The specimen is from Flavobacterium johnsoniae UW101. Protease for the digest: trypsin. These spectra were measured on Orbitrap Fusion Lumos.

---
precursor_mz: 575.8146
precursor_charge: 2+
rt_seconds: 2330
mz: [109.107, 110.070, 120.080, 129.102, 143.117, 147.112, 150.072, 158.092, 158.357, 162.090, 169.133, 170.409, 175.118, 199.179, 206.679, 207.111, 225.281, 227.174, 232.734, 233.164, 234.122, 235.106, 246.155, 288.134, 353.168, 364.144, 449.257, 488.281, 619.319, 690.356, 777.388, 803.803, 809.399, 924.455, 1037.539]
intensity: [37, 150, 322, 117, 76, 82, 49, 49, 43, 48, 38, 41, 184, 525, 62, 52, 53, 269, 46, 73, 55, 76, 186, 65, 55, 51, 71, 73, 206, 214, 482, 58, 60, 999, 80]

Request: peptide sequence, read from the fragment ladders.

Precursor m/z 575.8146 at 2+ works out to 1149.615 Da neutral mass.

y series from the C-terminal end, starting value H2O + H+ (19.018):
y1 175.118: +156.100 = R
y2 246.155: +71.037 = A
y4 488.281: +242.126 = a gap that fits E + L/I, or K + N (order open)
y5 619.319: +131.038 = M
y6 690.356: +71.037 = A
y7 777.388: +87.032 = S
y8 924.455: +147.067 = F
y9 1037.539: +113.084 = L/I
From the final y ion to the whole peptide (MH+): 113.08 = L/I

So far the sequence reads LLFSAM[gap 242.126]AR, with masses in place of the unread parts. Any L could be I.

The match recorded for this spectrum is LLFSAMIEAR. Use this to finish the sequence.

242.126: IE, 242.127 by calculation
Its calculated mass is 1149.622 Da, and the precursor gives 1149.615.

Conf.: 0.99
What each peak is: 120.080: immonium F, 158.092: y1-NH3, 175.118: y1, 199.179: a2, 207.111: int(FS-CO), 227.174: b2, 235.106: int(FS), 246.155: y2, 488.281: y4, 619.319: y5, 690.356: y6, 777.388: y7, 924.455: y8, 1037.539: y9